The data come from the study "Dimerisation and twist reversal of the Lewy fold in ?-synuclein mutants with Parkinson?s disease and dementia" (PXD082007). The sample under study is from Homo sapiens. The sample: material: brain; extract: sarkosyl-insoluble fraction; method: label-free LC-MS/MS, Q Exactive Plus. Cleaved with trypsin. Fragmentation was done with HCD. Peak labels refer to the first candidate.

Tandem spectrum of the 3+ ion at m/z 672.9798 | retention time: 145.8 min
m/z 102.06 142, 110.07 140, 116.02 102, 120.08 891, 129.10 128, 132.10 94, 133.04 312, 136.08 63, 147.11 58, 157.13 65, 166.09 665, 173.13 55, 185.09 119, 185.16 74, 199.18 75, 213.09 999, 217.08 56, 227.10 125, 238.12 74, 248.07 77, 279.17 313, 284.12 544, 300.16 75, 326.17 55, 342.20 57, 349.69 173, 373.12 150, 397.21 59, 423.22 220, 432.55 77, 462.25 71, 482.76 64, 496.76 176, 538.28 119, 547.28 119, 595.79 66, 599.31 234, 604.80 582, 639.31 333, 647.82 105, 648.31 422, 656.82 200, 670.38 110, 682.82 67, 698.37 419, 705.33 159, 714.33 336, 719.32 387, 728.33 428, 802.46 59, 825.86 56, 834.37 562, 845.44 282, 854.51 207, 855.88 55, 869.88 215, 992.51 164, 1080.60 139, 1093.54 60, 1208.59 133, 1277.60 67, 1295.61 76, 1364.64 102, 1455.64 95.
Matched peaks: 166.09 = y1; 279.17 = y2; 462.25 = b4; 599.31 = b5; 300.16 = b5^2; 698.37 = b6; 349.69 = b6^2; 845.44 = b7; 423.22 = b7^2; 992.51 = b8; 496.76 = b8^2; 547.28 = b9^2; 1208.59 = b10; 604.80 = b10^2; 1295.61 = b11; 648.31 = b11^2; 1455.64 = b12; 728.33 = b12^2; 834.37 = b14^2; 869.88 = b15^2; 538.28 = b9-H2O^2; 595.79 = b10-H2O^2; 1277.60 = b11-H2O; 639.31 = b11-H2O^2; 719.32 = b12-H2O^2; 825.86 = b14-NH3^2; 670.38 = a6; 185.09 = int PD-CO; 213.09 = int PD; 217.08 = int TD; 248.07 = int SC[+57.0215]; 284.12 = int PDA; 373.12 = int C[+57.0215]PD; 397.21 = int PDAL; 110.07 = imm H; 120.08 = imm F; 133.04 = imm C(cam); 136.08 = imm Y
Top hit: YRAAHVFFTDSC[+57.0215]PDALF
ID confidence: firm
Mods: carbamidomethylation on C12
Formula: C93H129N23O26S
Monoisotopic mass: 2015.9200 Da
Mass error: -1.2 ppm
Intensity explained: 78%
Bonds covered: 12 of 16
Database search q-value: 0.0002
Peptide ends: one end was not made by the enzyme
Stretches of unproven order: Y1-A4, P13-D14